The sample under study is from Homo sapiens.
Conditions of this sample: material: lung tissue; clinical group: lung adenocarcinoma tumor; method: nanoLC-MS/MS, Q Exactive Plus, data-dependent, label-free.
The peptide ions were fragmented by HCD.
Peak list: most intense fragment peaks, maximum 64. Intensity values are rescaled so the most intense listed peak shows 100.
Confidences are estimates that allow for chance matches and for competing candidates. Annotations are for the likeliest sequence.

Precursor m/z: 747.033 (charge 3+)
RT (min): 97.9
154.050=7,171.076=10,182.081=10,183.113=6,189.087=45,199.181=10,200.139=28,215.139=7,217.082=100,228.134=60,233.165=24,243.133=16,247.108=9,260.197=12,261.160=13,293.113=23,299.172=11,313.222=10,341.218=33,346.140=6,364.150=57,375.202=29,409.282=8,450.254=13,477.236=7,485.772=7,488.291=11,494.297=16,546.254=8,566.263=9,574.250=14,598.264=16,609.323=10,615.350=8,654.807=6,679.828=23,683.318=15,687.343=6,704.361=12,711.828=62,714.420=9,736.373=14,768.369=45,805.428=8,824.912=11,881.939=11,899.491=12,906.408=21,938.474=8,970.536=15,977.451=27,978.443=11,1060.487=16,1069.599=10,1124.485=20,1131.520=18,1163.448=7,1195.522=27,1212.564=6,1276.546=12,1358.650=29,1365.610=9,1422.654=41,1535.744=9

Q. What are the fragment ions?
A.
- a2, 189.087
- int LN-CO, 200.139
- b2, 217.082
- int LN, 228.134
- int FL-CO, 233.165
- y2, 260.197
- int FL, 261.160
- int GGLA, 299.172
- int LNL, 341.218
- b3-H2O, 346.140
- b3, 364.150
- int FLN, 375.202
- b4, 477.236
- y4, 494.297
- y10-CH4SO 2+, 566.263
- b5-NH3, 574.250
- y10 2+, 598.264
- y5, 609.323
- y11 2+, 654.807
- y13-CH4SO 2+, 679.828
- y12 2+, 683.318
- b6, 704.361
- y13 2+, 711.828
- y14-CH4SO 2+, 736.373
- y14 2+, 768.369
- y15 2+, 824.912
- y16 2+, 881.939
- y7, 906.408
- y17 2+, 938.474
- y8, 977.451
- y9-CH4SO, 1060.487
- y9, 1124.485
- y10-CH4SO, 1131.520
- y10, 1195.522
- y13-CH4SO, 1358.650
- y13, 1422.654
- y14, 1535.744

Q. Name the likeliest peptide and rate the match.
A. SEFLNLIGGLAM(+15.99)AC(+57.02)HDSFLK, very high

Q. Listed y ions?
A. y2, y4, y5, y7, y8, y9, y10, y11, y12, y13, y14, y15, y16 and y17.

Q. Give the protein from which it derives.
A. Protein S100-A11 (S100A11, P31949), residues 78 to 97.

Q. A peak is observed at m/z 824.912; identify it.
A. The ion y15 2+ gives the peak at m/z 824.912; it corresponds to the last 15 residues (LIGGLAMACHDSFLK), charge 2+.

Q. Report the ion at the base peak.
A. The ion b2 accounts for m/z 217.082: the first 2 residues (SE), charge 1+.